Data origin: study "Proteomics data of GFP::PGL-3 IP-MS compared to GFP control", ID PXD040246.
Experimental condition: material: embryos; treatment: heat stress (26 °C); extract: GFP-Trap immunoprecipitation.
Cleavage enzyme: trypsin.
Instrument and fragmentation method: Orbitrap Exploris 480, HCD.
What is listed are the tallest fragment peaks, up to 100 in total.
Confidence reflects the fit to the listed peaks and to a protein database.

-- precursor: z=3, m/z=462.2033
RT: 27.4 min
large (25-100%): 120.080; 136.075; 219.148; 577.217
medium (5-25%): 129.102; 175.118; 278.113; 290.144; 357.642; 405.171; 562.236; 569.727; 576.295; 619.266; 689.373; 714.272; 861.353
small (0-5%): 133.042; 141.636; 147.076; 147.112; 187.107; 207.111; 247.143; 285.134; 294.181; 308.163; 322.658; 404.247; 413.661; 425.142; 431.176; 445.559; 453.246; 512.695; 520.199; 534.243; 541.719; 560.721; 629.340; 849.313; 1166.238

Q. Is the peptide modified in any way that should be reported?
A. Yes, the peptide bears deamidation on N9.

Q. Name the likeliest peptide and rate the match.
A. FVGGYFHGN[Deamidated]DDR (0.99)

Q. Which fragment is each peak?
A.
m/z 120.080: imm. F
m/z 136.075: imm. Y
m/z 175.118: y1+
m/z 219.148: a2+
m/z 247.143: b2+
m/z 278.113: int. GGY
m/z 285.134: int. FH
m/z 290.144: y2+
m/z 357.642: y6++
m/z 405.171: y3+
m/z 425.142: int. HGN[Deamidated]D
m/z 431.176: y7++
m/z 520.199: y4+
m/z 560.721: y10-H2O++
m/z 569.727: y10++
m/z 577.217: y5+
m/z 619.266: y11++
m/z 714.272: y6+
m/z 861.353: y7+

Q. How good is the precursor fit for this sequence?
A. Calc. m/z 462.2021, error +2.7 ppm.